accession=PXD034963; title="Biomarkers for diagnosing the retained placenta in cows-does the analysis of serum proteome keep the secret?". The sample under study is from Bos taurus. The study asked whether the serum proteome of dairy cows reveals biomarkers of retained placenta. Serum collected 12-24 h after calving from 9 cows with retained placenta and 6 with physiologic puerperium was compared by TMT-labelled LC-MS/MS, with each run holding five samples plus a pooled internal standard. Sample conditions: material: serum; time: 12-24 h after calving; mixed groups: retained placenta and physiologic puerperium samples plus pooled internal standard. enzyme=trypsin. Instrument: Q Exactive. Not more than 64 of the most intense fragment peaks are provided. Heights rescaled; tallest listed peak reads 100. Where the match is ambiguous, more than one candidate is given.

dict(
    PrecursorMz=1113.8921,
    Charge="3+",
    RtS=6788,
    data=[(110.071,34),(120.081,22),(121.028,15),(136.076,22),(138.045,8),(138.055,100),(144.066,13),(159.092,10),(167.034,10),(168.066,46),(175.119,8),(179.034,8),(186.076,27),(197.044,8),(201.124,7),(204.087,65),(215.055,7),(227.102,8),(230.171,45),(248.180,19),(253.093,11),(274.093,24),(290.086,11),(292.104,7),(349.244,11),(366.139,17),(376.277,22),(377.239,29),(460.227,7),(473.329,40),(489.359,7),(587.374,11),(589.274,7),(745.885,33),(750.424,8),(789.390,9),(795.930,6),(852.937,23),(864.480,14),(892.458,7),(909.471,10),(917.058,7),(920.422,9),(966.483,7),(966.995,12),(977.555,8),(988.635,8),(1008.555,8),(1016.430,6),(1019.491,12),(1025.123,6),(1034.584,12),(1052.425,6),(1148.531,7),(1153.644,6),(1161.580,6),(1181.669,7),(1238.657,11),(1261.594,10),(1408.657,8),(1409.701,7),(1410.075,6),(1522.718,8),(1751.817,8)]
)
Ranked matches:
- (tmt)-FPLYNLGFGHDVDLNFLEVMSLENNGR, 99%
PTMs: a TMT 6/10/11-plex tag on the N-terminus | Bonds covered: 19 of 26 | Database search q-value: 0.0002 | Protein: Inter-alpha-trypsin inhibitor heavy chain H1 (ITIH1, Q0VCM5) | Taxon: Bos taurus
Assigned peaks: H immonium (110.071); F immonium (120.081); Y immonium (136.076); y(1) (175.119); whole tag (230.171); a(1) (349.244); b(1) (377.239); y(4) (460.227); b(3) (587.374); y(5) (589.274); b(11) 2+ (745.885); b(4) (750.424); y(7) (789.390); b(13) 2+ (852.937); b(5) (864.480); b(14) 2+ (909.471); y(8) (920.422); b(15) 2+ (966.483); b(6) (977.555); y(9) (1019.491); b(7) (1034.584); y(10) (1148.531); b(8) (1181.669); b(9) (1238.657); y(13) (1522.718)